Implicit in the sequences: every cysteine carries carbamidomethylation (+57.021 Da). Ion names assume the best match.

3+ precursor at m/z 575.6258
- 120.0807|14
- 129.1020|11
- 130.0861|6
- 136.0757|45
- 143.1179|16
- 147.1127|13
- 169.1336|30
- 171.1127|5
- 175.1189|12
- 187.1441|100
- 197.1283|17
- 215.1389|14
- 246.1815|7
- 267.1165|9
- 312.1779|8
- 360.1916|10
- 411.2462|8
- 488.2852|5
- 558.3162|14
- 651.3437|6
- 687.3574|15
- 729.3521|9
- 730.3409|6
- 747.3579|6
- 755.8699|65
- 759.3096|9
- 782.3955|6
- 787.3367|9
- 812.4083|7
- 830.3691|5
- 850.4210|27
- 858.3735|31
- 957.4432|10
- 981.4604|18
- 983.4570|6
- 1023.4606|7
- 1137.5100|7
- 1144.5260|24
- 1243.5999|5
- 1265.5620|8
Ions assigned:
- a(2), 187.14
- y(12)^2, 755.87
- Imm-Y, 136.08
- b(2)-H2O, 197.13
- b(2), 215.14
- y(1), 147.11
- y(1)-H2O, 129.10
- y(13)^2, 812.41
- y(2), 246.18
- y(5), 651.34
- y(12)-NH3^2, 747.36
- y(1)-NH3, 130.09
- y(6), 782.40
- y(4), 488.29
Call: TLSQRLEDMYNQVK (prob. 99%)
Molecular formula: C73H121N21O25S
Intensity explained: 49%
Cleavages seen: 7 of 13
Taxon: Dicentrarchus labrax
Neutral mass: 1723.856 Da
Residues whose order the peaks leave open: S3-D8, N11-Q12

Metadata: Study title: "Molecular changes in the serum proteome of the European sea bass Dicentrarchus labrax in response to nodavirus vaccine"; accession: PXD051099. The sample comes from Dicentrarchus labrax. Experimental condition: material: blood serum. Digest: trypsin. These spectra were measured on Orbitrap Exploris 480.